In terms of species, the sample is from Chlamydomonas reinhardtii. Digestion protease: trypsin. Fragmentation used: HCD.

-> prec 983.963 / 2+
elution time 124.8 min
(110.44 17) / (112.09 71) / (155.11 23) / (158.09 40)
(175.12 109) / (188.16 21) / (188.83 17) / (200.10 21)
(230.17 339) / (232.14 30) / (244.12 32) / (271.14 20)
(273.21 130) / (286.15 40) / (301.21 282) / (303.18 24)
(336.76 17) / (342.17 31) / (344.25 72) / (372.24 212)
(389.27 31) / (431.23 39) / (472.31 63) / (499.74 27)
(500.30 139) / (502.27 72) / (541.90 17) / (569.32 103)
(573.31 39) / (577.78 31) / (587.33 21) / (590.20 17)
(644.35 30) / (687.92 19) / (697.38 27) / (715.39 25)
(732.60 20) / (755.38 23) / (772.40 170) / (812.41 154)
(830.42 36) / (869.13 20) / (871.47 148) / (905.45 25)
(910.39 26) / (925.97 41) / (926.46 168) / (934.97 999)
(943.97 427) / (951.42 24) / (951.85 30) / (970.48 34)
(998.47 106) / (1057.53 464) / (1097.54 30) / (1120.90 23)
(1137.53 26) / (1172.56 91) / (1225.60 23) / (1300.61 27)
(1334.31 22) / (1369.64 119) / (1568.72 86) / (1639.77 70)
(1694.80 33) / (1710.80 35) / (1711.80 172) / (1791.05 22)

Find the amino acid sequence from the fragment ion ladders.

The precursor is at m/z 983.963, its charge is 2+, and its neutral mass is 1965.911 Da.

Stepping through the y ions from the C-terminus, beginning from water plus a proton (19.018):
y1 175.12: +156.10 = R
y2 232.14: +57.02 = G
y3 303.18: +71.04 = A
y? 431.23: +128.05 = possibly Q, or A + G (order not shown)
y? 502.27: +71.04 = A
y? 573.31: +71.04 = A
y? 644.35: +71.04 = A
y? 715.39: +71.04 = A
y? 772.40: +57.01 = G
y? 871.47: +99.07 = V
y? 1057.53: +186.06 = possibly W, or A + D, or E + G (order not shown)
y? 1172.56: +115.03 = D
y? 1300.61: +128.05 = Q
Subtract the last y ion from the whole peptide (MH+): 666.31 = a gap, left open

b ions read from the N-terminal end; the starting point is a proton (1.007):
b1 301.21: +300.20 = A with the terminal +229.16
b2 372.24: +71.03 = A
b3 500.30: +128.06 = Q
b? 910.39: +410.09 = a gap, left open

From b 500.30, y 1300.61 and the neutral mass: 167.02 = S(+79.97)

So far the sequence reads [TMT6plex]-AAQS[Phospho]QD<gap 186.06>VGAAAA<gap 128.05>AGR, with masses in place of the unread parts.

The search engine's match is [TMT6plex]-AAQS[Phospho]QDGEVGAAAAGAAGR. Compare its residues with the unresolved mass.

186.06: GE, 186.064 by calculation
128.05: GA, 128.059 by calculation
Calculated mass 1965.911 Da; observed 1965.911 Da.

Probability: 0.99
Peak annotations: 934.97 [prec-H3PO4(2+)]; 1057.53 [y13]; 230.17 [cleaved tag]; 301.21 [b1]; 372.24 [b2]; 772.40 [y10]; 812.41 [b6-H3PO4]; 871.47 [y11]; 500.30 [b3]; 273.21 [a1]; 1369.64 [y16-H3PO4]; 175.12 [y1]; 998.47 [b8-H3PO4]; 569.32 [b4-H3PO4]; 1172.56 [y14]; 1568.72 [y18-H3PO4]; 344.25 [a2]; 502.27 [y6]; 112.09 [imm R-NH3]; 472.31 [a3]; 158.09 [y1-NH3]; 286.15 [y3-NH3]; 573.31 [y7]; 431.23 [y5]; 1694.80 [b18-H3PO4]; 577.78 [y14-H2O(2+)]; 644.35 [y8]; 1097.54 [b9-H3PO4]; 232.14 [y2]; 697.38 [b5-H3PO4]; 1300.61 [y15]; 910.39 [b6]; 715.39 [y9]; 303.18 [y3]; 755.38 [y10-NH3]; 1225.60 [b11-H3PO4]; 200.10 [AQ internal]; 271.14 [GAAA internal]